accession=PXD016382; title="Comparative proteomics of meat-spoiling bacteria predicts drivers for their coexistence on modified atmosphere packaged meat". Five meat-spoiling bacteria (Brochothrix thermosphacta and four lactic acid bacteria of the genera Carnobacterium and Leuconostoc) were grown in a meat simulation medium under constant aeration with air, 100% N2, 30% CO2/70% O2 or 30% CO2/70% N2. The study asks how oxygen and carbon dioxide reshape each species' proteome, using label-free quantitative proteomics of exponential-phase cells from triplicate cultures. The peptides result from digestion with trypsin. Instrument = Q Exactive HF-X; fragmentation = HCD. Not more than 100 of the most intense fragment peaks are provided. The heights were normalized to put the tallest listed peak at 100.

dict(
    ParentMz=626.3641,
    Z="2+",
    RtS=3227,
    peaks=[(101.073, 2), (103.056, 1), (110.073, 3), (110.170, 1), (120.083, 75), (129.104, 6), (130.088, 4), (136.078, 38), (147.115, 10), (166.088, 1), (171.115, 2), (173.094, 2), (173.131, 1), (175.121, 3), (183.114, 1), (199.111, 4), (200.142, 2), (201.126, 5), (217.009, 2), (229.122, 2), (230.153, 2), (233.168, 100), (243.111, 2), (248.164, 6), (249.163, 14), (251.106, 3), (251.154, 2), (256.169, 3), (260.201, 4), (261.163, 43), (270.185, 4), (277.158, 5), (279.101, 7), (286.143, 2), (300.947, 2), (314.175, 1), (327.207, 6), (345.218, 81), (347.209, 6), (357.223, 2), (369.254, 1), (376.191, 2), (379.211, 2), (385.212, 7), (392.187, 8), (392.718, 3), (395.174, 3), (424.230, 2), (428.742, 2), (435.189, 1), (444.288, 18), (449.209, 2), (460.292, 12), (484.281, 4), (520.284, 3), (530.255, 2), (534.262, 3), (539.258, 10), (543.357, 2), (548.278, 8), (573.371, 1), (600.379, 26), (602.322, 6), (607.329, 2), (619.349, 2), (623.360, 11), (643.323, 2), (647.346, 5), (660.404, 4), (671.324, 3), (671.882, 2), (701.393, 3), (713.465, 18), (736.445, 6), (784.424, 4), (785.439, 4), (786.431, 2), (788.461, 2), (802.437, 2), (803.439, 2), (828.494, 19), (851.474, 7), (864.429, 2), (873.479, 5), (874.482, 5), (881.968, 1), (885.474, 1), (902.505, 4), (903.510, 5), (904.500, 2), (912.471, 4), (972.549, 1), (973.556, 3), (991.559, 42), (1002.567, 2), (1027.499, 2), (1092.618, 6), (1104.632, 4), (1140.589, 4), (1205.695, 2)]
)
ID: FLYDIGVVPTK
How sure: 65%
Other candidates: FLYDLGVVPTK (30%)
The I/L forms fit the peaks equally well.
Neutral mass: 1250.714 Da
Fragment matches for the first candidate: 147.115 (y1); 248.164 (y2); 345.218 (y3); 444.288 (y4); 543.357 (y5); 600.379 (y6); 713.465 (y7); 828.494 (y8); 991.559 (y9); 261.163 (b2); 424.230 (b3); 539.258 (b4); 129.104 (y1-H2O); 130.088 (y1-NH3); 230.153 (y2-H2O); 327.207 (y3-H2O); 973.556 (y9-H2O); 233.168 (a2); 171.115 (int IG); 199.111 (int PT); 201.126 (int DI-CO); 229.122 (int DI); 251.106 (int YD-CO); 256.169 (int GVV); 270.185 (int IGV); 279.101 (int YD); 286.143 (int DIG); 369.254 (int IGVV); 385.212 (int DIGV); 392.187 (int LYD); 449.209 (int YDIG); 120.083 (imm F); 136.078 (imm Y)
Probably mixed in: IYEQHLGAIDLYLTAR, charge 3, m/z 626.02; its peaks: 175.121 (y1); 277.158 (b2); 347.209 (y3); 460.292 (y4); 534.262 (b4); 623.360 (y5); 671.324 (b5); 736.445 (y6); 851.474 (y7); 912.471 (b8); 1092.618 (y10); 1140.589 (b10)